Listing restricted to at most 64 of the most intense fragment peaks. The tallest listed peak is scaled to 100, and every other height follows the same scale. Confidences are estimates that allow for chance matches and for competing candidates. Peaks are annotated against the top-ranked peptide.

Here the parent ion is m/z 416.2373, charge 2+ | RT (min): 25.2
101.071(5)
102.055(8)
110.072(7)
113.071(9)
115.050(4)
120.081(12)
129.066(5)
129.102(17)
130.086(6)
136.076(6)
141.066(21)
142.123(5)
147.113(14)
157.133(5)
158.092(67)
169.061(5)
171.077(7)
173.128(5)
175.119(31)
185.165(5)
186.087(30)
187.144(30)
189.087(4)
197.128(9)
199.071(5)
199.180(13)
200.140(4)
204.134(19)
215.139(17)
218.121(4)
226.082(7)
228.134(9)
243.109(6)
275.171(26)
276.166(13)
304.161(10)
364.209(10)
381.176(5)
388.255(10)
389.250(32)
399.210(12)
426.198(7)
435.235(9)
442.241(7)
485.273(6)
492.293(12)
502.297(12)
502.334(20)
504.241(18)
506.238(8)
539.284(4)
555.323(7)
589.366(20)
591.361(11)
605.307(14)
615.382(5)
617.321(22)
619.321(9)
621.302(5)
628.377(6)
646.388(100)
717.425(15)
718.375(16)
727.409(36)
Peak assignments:
101.071	int. AG-CO
129.066	int. AG
158.092	a2
169.061	b2-NH3
175.119	y1
186.087	b2
187.144	int. LT-CO
197.128	int. LT-H2O
215.139	int. LT
226.082	b3-NH3
243.109	b3
276.166	y2
389.250	y3
426.198	b5-NH3
502.334	y4
539.284	b6-NH3
589.366	y5
628.377	y6-H2O
646.388	y6
717.425	y7
Call: NAGSLLTR (99%)
Mass error: -1.2 ppm
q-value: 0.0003
Precursor neutral mass: 830.460 Da
Residues the ladder does not order: none

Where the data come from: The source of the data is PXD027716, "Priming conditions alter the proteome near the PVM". The analysed material came from Mus musculus. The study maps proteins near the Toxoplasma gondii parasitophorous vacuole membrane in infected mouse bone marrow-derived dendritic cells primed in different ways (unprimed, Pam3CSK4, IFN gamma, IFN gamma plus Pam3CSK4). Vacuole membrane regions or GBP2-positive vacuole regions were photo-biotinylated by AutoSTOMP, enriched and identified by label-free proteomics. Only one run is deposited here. Sample details: strain: T. gondii ME49 expressing GFP and luciferase; material: bone marrow-derived dendritic cells; treatment: Toxoplasma gondii infection; time: 2 h post-infection. Proteolytic enzyme: trypsin. Data were collected with HCD fragmentation on Q Exactive HF.